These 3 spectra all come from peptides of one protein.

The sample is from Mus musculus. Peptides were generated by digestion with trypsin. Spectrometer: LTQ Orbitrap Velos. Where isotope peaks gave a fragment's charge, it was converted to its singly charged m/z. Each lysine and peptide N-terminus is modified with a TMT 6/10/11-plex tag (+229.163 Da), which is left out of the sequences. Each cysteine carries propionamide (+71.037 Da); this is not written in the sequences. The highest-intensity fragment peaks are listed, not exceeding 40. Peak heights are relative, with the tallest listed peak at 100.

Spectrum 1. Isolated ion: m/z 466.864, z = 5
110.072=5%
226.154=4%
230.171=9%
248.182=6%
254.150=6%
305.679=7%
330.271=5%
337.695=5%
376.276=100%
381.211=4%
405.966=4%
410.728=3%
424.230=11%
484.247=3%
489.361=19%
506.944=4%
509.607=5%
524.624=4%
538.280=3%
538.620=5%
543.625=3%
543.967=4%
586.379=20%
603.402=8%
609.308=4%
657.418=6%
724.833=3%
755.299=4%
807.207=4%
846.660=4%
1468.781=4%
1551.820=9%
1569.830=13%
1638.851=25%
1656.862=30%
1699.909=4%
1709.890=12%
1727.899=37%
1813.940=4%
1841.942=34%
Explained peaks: 376.276 is y1; 489.361 is y2; 603.402 is y3; 424.230 is b7 3+; 1468.781 is b9; 1569.830 is b10; 1656.862 is b11; 1727.899 is b12; 1841.942 is b13; 586.379 is y3-NH3; 657.418 is y4-NH3; 1551.820 is b10-H2O; 1638.851 is b11-H2O; 1709.890 is b12-H2O; 1699.909 is a12; 1813.940 is a13; 110.072 is imm(H); 230.171 is whole tag
Interpretation: HKDTENSPTTSANLK - almost certain

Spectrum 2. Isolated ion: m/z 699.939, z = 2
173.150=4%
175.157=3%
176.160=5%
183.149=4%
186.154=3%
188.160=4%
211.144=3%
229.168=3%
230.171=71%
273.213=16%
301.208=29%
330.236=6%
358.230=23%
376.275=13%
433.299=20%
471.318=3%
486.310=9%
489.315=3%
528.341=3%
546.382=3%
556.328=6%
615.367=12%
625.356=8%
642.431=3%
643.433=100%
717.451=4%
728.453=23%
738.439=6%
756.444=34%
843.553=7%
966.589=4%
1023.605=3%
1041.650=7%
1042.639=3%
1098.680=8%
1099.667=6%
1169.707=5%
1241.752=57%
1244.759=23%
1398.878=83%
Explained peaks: 376.275 is y1; 433.299 is y2; 546.382 is y3; 643.433 is y4; 843.553 is y6; 1041.650 is y8; 1098.680 is y9; 301.208 is b1; 358.230 is b2; 556.328 is b4; 756.444 is b6; 966.589 is b8; 1023.605 is b9; 625.356 is b5-H2O; 738.439 is b6-H2O; 273.213 is a1; 330.236 is a2; 728.453 is a6; 1398.878 is parent; 183.149 is int. LP-CO; 211.144 is int. LP; 230.171 is whole tag
Interpretation: AGPTSLPLGK - almost certain

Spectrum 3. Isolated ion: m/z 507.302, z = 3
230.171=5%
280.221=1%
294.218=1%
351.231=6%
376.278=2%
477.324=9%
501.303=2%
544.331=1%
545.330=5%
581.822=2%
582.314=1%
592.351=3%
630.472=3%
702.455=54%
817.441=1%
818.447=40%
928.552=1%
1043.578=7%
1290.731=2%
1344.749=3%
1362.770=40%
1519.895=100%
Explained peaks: 376.278 is y1; 477.324 is y2; 592.351 is y3; 818.447 is y5; 294.218 is b1 2+; 702.455 is b2; 928.552 is b4; 1043.578 is b5; 501.303 is parent-H2O 3+; 1519.895 is parent; 230.171 is whole tag
Interpretation: KDPEDTK - almost certain

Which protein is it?
Breast carcinoma-amplified sequence 1 homolog (Bcas1, Q80YN3).

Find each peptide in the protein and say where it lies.
KDPEDTK (304-310), HKDTENSPTTSANLK (354-368), AGPTSLPLGK (410-419).

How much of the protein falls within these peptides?
A total of 32 of 633 residues (5%).